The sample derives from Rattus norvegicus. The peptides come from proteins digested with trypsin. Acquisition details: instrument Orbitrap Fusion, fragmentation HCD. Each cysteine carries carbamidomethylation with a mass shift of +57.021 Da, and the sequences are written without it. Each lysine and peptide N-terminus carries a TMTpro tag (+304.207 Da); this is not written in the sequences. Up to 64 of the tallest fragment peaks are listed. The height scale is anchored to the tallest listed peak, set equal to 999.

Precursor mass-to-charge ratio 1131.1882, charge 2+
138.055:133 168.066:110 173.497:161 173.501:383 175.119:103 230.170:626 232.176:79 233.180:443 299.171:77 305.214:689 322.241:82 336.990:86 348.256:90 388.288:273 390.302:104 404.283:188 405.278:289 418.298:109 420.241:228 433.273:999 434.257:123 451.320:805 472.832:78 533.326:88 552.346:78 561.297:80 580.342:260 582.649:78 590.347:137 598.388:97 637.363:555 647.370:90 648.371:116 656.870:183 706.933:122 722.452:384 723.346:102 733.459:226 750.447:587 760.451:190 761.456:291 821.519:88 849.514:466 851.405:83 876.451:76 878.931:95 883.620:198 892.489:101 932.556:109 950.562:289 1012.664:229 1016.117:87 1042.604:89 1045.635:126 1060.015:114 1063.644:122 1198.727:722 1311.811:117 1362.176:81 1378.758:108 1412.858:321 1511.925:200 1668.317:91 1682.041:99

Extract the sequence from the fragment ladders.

Precursor: m/z 1131.1882; charge: 2+; neutral mass: 2260.362 Da.

The y-ion series, read from the C-terminus, with a start of 19.018 (water plus a proton):
y1 451.320: +432.302 = K(+304.21)
y2 883.620: +432.300 = K(+304.21)
y3 1012.664: +129.044 = E
y? 1198.727: +186.063 = maybe W, or A + D, or E + G; order not shown
y? 1311.811: +113.084 = L/I
y? 1412.858: +101.047 = T
y? 1511.925: +99.067 = V
y? 1682.041: +170.116 = maybe A + V, or G + L/I; order not shown
From the end of the y ladder to the whole peptide (MH+): 579.33 = maybe F + Q, after taking off the terminal +304.21; order not shown

b ions: N-terminus first, starting mass one proton (1.007):
b1 433.273: +432.266 = Q with the terminal +304.21
b2 580.342: +147.069 = F
b3 637.363: +57.021 = G
b4 750.447: +113.084 = L/I
b5 849.514: +99.067 = V
b6 950.562: +101.048 = T
b7 1063.644: +113.082 = L/I
b? 1378.758: +315.114 = maybe E + W; order not shown
From: last b ion; to: whole peptide (MH+ - H2O); difference: 864.60 = tentatively K(+304.21) + K(+304.21)

From these steps alone: QFGLVTL<186.063>EKK. Read L as L or I.

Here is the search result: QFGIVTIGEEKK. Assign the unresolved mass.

The gap of 186.063 is GE, calculated 186.064.
Its calculated mass is 2260.361 Da, and the precursor gives 2260.362.

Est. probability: 99%
Labelled peaks: b(1) (433.27), y(1) (451.32), y(5) (1198.73), cleaved tag (305.21), b(4) (750.45), b(3) (637.36), b(5) (849.51), a(4) (722.45), y(7) (1412.86), b(6) (950.56), a(1) (405.28), b(2) (580.34), y(3) (1012.66), y(8) (1511.93), y(2) (883.62), b(7)-H2O (1045.64), y(7)²⁺ (706.93), b(7) (1063.64), y(6) (1311.81), b(6)-H2O (932.56), b(10) (1378.76), y(10) (1682.04), a(5) (821.52), a(2) (552.35)